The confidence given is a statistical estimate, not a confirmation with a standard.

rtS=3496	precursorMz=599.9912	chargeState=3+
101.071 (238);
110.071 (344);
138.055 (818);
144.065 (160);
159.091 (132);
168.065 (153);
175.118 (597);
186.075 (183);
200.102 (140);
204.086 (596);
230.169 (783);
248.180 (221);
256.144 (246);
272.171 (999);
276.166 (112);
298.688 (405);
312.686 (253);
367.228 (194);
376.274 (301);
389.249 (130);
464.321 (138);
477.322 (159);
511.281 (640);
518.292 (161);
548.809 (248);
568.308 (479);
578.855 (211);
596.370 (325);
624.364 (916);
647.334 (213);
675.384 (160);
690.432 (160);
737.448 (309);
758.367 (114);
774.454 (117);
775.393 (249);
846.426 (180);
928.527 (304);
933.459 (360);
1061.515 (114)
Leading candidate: (+229.16)-HSGLLQSAQEELTR - very strong
Elemental formula: C73[13C]4H129N22[15N]O26 | Calculated monoisotopic mass: 1796.9584 Da | Bonds covered: 12 of 13 | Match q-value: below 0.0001 | Organism: Mus musculus | Precursor neutral mass: 1796.952 Da | Residues the ladder does not order: S2-G3
Fragment annotation: [(101.07, "imm(Q)"), (110.07, "imm(H)"), (175.12, "y1"), (200.10, "internal AQ"), (230.17, "tag ion"), (256.14, "b3++"), (276.17, "y2"), (312.69, "b4++"), (367.23, "b1"), (389.25, "y3"), (511.28, "b3"), (518.29, "y4"), (596.37, "a4"), (624.36, "b4"), (647.33, "y5"), (737.45, "b5"), (758.37, "y6-NH3"), (775.39, "y6"), (846.43, "y7"), (933.46, "y8"), (1061.52, "y9")]

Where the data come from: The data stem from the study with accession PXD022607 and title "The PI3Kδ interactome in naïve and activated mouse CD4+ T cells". Derived from Mus musculus. Experimental condition: material: CD4+ T cell blasts; extract: streptavidin affinity purification; mixed: p110δ-AviTag vs control pull-down, unstimulated vs TCR-stimulated. The protein sample was treated with trypsin for digestion. Instrument: Q Exactive Plus, HCD.